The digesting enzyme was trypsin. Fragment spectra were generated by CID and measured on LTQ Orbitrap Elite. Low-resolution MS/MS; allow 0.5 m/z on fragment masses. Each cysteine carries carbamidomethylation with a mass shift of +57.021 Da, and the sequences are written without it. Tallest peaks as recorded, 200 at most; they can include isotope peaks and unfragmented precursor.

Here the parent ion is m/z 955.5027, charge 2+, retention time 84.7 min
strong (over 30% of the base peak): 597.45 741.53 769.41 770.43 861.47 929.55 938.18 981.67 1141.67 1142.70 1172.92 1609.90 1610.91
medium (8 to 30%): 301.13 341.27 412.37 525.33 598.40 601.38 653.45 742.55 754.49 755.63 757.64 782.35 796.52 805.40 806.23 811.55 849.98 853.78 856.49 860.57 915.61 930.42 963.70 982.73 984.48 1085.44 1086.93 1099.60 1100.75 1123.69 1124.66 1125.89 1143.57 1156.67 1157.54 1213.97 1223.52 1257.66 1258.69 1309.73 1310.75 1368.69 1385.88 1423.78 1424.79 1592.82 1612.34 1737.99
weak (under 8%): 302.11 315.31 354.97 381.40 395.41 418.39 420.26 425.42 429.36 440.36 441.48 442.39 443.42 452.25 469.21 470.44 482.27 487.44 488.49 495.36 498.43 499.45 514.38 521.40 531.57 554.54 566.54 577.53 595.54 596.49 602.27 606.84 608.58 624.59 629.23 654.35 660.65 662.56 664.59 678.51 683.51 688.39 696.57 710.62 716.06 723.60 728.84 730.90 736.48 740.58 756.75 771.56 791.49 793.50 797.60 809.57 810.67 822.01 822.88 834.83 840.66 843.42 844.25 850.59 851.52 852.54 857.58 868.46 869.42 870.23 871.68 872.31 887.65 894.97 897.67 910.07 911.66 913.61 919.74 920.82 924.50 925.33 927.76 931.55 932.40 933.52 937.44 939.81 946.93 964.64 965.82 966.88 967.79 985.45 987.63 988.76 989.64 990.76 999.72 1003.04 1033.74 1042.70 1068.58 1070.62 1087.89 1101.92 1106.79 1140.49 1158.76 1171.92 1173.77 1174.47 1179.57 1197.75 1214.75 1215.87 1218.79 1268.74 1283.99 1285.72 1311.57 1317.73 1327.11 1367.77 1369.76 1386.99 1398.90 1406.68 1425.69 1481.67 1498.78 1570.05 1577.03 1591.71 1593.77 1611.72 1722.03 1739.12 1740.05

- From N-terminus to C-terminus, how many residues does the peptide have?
  18 amino acid residues.

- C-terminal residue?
  Glycine (G)

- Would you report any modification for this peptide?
  No, none to report.

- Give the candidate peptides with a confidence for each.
  - VLQALQTGGLCPANWKPG (high)

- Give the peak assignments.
  301.13,y3+
341.27,b3+
412.37,b4+
525.33,b5+
601.38,y5+
602.27,y5+ iso1
653.45,b6+
736.48,b7-H2O+
754.49,b7+
755.63,b7+ iso1
769.41,y7+
770.43,y7+ iso1
793.50,b8-H2O+
811.55,b8+
850.59,b9-H2O+
851.52,b9-NH3+
852.54,b9-NH3+ iso1
868.46,b9+
929.55,y8+
930.42,y8+ iso1
963.70,b10-H2O+
981.67,b10+
982.73,b10+ iso1
1099.60,y10+
1100.75,y10+ iso1
1123.69,b11-H2O+
1141.67,b11+
1142.70,b11+ iso1
1156.67,y11+
1257.66,y12+
1258.69,y12+ iso1
1309.73,b13+
1310.75,b13+ iso1
1368.69,y13-NH3+
1369.76,y13-NH3+ iso1
1423.78,b14+
1424.79,b14+ iso1
1498.78,y14+
1592.82,b15-NH3+
1593.77,b15-NH3+ iso1
1609.90,b15+
1610.91,b15+ iso1
1737.99,b16+
1739.12,b16+ iso1